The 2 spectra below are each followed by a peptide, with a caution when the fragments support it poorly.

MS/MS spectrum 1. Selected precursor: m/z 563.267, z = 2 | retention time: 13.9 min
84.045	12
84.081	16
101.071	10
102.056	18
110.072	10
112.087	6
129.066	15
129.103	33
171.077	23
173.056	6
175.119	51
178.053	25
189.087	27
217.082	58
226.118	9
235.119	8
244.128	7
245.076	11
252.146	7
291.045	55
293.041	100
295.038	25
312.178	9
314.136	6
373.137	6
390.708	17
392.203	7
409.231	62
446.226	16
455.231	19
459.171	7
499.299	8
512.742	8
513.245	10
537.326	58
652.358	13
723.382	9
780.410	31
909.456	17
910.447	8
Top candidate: TDEGADKPHR
Confidence: 0.99
Alternatives: -
Molecular formula: C45H72N16O18
Calculated monoisotopic mass: 1124.5210 Da
Bond coverage: 8 of 9
Source protein: Acyl-CoA dehydrogenase (MSMEI_2156, I7G5Z0)
Interpreted peaks:
  175.119 y1
  312.178 y2
  409.231 y3
  537.326 y4
  652.358 y5
  780.410 y7
  390.708 y7++
  909.456 y8
  455.231 y8++
  512.742 y9++
  217.082 b2
  392.203 y3-NH3
  446.226 y8-H2O++
  189.087 a2
  101.071 internal GA-CO
  129.066 internal GA
  235.119 internal PH
  244.128 internal DK
  245.076 internal DE
  373.137 internal DEGA
  84.045 immonium E-H2O
  84.081 immonium K-NH3
  102.056 immonium E
  110.072 immonium H
  112.087 immonium R-NH3
  513.245 y9++ M+1

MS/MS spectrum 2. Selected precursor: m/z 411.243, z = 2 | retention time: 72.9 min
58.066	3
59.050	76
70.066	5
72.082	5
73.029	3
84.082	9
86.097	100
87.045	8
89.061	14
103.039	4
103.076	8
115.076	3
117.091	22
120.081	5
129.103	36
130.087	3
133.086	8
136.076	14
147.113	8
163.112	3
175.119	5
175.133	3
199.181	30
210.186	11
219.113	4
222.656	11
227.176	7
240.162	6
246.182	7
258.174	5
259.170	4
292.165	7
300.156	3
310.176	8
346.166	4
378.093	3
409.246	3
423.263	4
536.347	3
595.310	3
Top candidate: LLADYKV
Confidence: 0.80
Alternatives: -
Interpreted peaks:
  246.182 y2
  409.246 y3
  595.310 y5
  227.176 b2
  199.181 a2
  300.156 internal LAD
  72.082 immonium V
  84.082 immonium K-NH3
  86.097 immonium L/I
  136.076 immonium Y

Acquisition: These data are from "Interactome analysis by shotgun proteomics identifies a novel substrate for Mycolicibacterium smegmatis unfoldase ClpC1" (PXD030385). The sample was obtained from Mycolicibacterium smegmatis MC2 155. Interactome of the ClpC1 unfoldase in Mycolicibacterium smegmatis was profiled by co-immunoprecipitation of FLAG-tagged ClpC1 constructs and LC-MS/MS. Constructs were wild type, a Walker B trap mutant, the N-terminal domain only and the core without the N-terminal domain, with an empty-vector control, in biological triplicates. Enzymatic digestion was performed using trypsin. Acquisition was done on Q Exactive.